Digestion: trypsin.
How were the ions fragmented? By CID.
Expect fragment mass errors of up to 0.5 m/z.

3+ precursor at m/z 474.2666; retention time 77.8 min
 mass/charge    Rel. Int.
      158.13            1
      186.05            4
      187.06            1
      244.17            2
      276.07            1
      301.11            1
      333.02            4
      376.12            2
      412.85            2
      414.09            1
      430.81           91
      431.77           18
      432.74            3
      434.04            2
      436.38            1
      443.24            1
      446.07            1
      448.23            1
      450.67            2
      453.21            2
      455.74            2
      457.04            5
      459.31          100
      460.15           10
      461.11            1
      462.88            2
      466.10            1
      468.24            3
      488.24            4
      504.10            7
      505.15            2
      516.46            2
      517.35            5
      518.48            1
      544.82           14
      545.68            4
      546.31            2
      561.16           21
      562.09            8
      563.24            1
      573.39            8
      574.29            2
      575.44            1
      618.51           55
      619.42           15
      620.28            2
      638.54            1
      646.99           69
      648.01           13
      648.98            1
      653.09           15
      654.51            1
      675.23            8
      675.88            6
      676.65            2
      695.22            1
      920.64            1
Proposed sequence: [Carbamidomethyl]-AGFLDLKDFLPK
Conf.: 70%
Next best: n/a
Measured neutral mass: 1419.778 Da
Annotation: 459.31 is b8++; 430.81 is y7++; 646.99 is y11++; 618.51 is y10++; 561.16 is b5; 544.82 is y9++; 562.09 is b5 M+1; 504.10 is y4; 186.05 is b2; 488.24 is y8++; 333.02 is b3; 468.24 is p-H2O+++; 505.15 is y4 M+1; 244.17 is y2